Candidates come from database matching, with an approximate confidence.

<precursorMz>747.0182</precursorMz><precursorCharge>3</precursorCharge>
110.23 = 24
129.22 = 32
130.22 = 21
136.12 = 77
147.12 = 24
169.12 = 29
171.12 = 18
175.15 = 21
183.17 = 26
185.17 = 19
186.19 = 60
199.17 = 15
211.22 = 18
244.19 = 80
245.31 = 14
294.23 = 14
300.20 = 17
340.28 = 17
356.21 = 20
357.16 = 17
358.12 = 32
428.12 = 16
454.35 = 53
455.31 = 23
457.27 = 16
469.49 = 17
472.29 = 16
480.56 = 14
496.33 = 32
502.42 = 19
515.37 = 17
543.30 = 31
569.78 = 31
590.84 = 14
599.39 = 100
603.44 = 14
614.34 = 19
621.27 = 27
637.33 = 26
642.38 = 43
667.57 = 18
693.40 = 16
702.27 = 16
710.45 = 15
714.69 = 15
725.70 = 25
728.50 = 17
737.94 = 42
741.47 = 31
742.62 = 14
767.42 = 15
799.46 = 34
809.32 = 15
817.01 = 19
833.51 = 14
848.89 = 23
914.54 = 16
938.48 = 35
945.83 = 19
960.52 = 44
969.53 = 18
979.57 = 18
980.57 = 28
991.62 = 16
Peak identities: 110.23 imm. H, 129.22 y1-H2O+, 136.12 imm. Y, 147.12 y1+, 169.12 b2-NH3+, 186.19 b2+, 244.19 y2+, 300.20 y6++, 340.28 y3-H2O+, 358.12 y3+, 496.33 b9++, 502.42 y5+, 543.30 b5+, 569.78 b10++, 599.39 y6+, 614.34 a6+, 642.38 b6+, 693.40 y12++, 710.45 y7-H2O+, 728.50 y7+, 741.47 b7+, 742.62 b7+ iso1, 799.46 y14++, 848.89 y15++, 938.48 y9+, 991.62 b9+
Possible identities:
  GQYGHVVIDM(ox)YPLEPGSNPK and a sodium ion in place of a proton (+21.982 Da), position not fixed by the fragments | 0.90
Precursor neutral mass: 2238.033 Da

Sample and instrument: Protease for the digest: trypsin. The instrument in this experiment was Orbitrap Fusion Lumos. Fragments were measured at unit resolution, so match them within 0.5 m/z.